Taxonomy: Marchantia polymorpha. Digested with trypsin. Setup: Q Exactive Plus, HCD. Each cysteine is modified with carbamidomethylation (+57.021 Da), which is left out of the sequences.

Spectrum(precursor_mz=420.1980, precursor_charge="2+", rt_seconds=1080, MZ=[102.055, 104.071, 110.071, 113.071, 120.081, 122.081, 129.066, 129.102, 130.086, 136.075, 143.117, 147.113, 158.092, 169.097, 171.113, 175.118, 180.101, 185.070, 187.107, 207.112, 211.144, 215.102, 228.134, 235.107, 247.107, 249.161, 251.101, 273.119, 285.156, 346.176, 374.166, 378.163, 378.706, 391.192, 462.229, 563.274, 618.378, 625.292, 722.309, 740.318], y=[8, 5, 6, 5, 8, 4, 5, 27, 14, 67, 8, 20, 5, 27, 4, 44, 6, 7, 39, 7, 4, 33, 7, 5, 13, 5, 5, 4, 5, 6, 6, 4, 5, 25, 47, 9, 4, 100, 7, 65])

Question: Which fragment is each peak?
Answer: 625.29 is y5, 136.08 is immonium Y, 740.32 is y6, 462.23 is y4, 175.12 is y1, 187.11 is a2, 215.10 is b2, 391.19 is y3, 207.11 is YA-28 internal, 722.31 is y6-18, 374.17 is y3-17, 235.11 is YA internal, 158.09 is y1-17, 273.12 is y2-17, 378.16 is b3

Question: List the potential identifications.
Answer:
- VDYATDR: 99%

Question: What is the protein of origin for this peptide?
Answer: RRM domain-containing protein (AXG93_4586s1000, A0A176WDC2), residues 111 to 117 (other genes whose proteins hold it: 1).

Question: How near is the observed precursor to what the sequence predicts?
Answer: Calculated m/z 420.1983 implies an error of -0.8 ppm.

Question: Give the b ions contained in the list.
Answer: b2 and b3.